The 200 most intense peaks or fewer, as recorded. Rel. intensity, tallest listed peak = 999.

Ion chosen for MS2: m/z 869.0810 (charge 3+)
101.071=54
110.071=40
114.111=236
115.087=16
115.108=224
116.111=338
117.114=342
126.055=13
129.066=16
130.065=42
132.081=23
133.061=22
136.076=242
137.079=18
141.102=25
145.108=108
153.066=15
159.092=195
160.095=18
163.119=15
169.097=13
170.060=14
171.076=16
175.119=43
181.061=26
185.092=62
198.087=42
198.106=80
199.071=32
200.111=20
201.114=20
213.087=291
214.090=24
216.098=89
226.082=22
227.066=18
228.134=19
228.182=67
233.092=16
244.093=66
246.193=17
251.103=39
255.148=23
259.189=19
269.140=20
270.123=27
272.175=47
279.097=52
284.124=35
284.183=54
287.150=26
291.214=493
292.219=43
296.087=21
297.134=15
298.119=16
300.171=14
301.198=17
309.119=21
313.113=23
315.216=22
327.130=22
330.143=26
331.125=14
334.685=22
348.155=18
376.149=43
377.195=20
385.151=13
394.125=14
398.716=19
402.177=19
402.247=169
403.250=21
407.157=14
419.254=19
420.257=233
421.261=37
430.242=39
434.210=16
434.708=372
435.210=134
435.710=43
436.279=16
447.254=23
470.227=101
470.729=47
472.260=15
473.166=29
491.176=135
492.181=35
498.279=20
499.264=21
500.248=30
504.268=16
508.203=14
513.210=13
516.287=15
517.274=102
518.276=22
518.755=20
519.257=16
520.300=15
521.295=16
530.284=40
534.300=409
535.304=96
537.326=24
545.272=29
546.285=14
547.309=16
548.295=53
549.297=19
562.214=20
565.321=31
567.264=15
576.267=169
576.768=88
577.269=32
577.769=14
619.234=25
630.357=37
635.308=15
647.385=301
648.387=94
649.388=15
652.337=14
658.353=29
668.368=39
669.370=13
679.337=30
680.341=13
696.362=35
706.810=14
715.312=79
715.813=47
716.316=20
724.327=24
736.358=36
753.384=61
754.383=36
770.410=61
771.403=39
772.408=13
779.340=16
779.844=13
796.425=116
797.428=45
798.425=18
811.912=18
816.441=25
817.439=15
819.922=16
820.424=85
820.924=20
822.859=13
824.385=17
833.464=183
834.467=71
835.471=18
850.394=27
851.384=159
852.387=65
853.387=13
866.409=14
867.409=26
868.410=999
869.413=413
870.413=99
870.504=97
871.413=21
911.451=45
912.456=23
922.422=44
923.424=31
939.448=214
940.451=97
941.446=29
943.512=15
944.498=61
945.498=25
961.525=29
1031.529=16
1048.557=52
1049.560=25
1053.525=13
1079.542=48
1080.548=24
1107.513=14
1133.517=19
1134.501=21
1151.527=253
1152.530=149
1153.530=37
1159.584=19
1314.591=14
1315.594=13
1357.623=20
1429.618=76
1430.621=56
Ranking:
  [iTRAQ4plex]-RYTMGDAPDYDQSQWLNEK[iTRAQ4plex] 99%
Modified residues: an iTRAQ 4-plex tag on the N-terminus and an iTRAQ 4-plex tag on K19
Mass error: +2.0 ppm
Intensity explained: 70%
Bond coverage: 16 of 18
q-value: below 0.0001
Protein match: Glutathione S-transferase Mu 7 (Gstm7, Q80W21)
Species: Mus musculus
Residues whose order the peaks leave open: R1-T3
Interpreted peaks:
291.214,y1
420.257,y2
534.300,y3
647.385,y4
833.464,y5
961.525,y6
1048.557,y7
565.321,b3
696.362,b4
753.384,b5
377.195,b5^2
434.708,b6^2
939.448,b7
470.227,b7^2
518.755,b8^2
1151.527,b9
576.267,b9^2
1314.591,b10
1429.618,b11
715.312,b11^2
779.340,b12^2
822.859,b13^2
402.247,y2-18
516.287,y3-18
517.274,y3-17
630.357,y4-17
816.441,y5-17
943.512,y6-18
944.498,y6-17
472.260,y6-18^2
1031.529,y7-17
1159.584,y8-17
547.309,b3-18
548.295,b3-17
679.337,b4-17
736.358,b5-17
850.394,b6-18
851.384,b6-17
922.422,b7-17
1133.517,b9-18
1134.501,b9-17
567.264,b9-18^2
436.279,a2
537.326,a3
668.368,a4
911.451,a7
141.102,internal AP-28
169.097,internal AP
185.092,internal PD-28
198.087,internal QS-18
213.087,internal PD
216.098,internal QS
228.134,internal LN
244.093,internal DQ
251.103,internal DY-28
272.175,internal WL-28
279.097,internal DY
284.124,internal DAP
300.171,internal WL
313.113,internal DQS-18
331.125,internal DQS
376.149,internal PDY
394.125,internal DYD
402.177,internal SQW
407.157,internal YDQ
491.176,internal PDYD
619.234,internal PDYDQ
101.071,immonium Q
136.076,immonium Y
159.092,immonium W
145.108,whole tag
114.111,reporter ion
115.108,reporter ion
116.111,reporter ion
117.114,reporter ion
137.079,immonium Y iso1
160.095,immonium W iso1
214.090,internal PD iso1
292.219,y1 iso1
403.250,y2-18 iso1
421.261,y2 iso1
435.210,b6^2 iso1
435.710,b6^2 iso2
470.729,b7^2 iso1
492.181,internal PDYD iso1
518.276,y3-17 iso1
519.257,b8^2 iso1
535.304,y3 iso1
549.297,b3-17 iso1
576.768,b9^2 iso1
577.269,b9^2 iso2
577.769,b9^2 iso3
648.387,y4 iso1
649.388,y4 iso2
669.370,a4 iso1
680.341,b4-17 iso1
715.813,b11^2 iso1
716.316,b11^2 iso2
754.383,b5 iso1
779.844,b12^2 iso1
817.439,y5-17 iso1
834.467,y5 iso1
835.471,y5 iso2
852.387,b6-17 iso1
853.387,b6-17 iso2
912.456,a7 iso1
923.424,b7-17 iso1
940.451,b7 iso1
941.446,b7 iso2
945.498,y6-17 iso1
1049.560,y7 iso1
1152.530,b9 iso1
1153.530,b9 iso2
1315.594,b10 iso1
1430.621,b11 iso1

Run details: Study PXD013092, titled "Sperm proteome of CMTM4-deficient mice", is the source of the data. The sample material stems from Mus musculus. Experimental condition: material: sperm; itraq mix: Cmtm4 knockout and wild type. Protein cleavage by trypsin. Instrument: Q Exactive.